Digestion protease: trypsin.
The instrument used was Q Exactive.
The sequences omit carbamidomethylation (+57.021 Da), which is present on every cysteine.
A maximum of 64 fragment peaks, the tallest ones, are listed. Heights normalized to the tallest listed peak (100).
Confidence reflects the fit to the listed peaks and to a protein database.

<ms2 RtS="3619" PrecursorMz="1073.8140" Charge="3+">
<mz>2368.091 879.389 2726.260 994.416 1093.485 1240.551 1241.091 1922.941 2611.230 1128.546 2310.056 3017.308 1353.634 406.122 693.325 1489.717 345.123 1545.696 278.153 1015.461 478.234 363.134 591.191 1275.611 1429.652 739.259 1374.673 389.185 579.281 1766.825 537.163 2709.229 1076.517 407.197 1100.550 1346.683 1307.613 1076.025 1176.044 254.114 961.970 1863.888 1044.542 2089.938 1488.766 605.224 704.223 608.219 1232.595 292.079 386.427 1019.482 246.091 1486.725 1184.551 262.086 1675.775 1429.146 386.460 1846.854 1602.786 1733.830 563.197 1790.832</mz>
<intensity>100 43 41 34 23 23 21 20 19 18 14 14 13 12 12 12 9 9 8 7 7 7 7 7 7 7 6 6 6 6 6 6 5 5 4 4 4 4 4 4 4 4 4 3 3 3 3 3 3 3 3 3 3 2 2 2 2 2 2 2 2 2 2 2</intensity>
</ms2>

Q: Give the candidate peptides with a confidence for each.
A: TTCMNMIGCLDRPTSGAIFVDGENTAEMK (0.99)

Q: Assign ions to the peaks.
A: {"2368.091": "y_22", "879.389": "y_8", "2726.260": "y_25", "994.416": "y_9", "1093.485": "y_10", "1240.551": "y_11", "1241.091": "y_23++", "1922.941": "y_18", "3017.308": "y_27", "1353.634": "y_12", "406.122": "int. CMN", "693.325": "y_6", "345.123": "b_3-H2O", "278.153": "y_2", "478.234": "y_4", "363.134": "b_3", "591.191": "b_5-NH3", "1429.652": "y_26++ 13C", "739.259": "b_6", "389.185": "y_3-H2O", "579.281": "y_5", "1766.825": "y_17", "537.163": "int. CMNM", "2709.229": "y_25-NH3", "407.197": "y_3", "1076.025": "y_20++", "1176.044": "y_22-NH3++", "961.970": "y_18++", "608.219": "b_5", "292.079": "int. CM", "1019.482": "y_19++", "246.091": "int. MN", "1184.551": "y_22++", "262.086": "int. TC", "1429.146": "y_26++"}

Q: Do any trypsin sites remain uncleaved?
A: No, none.

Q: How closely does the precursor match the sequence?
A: By calculation the m/z is 1073.8131, which means an error of +0.8 ppm.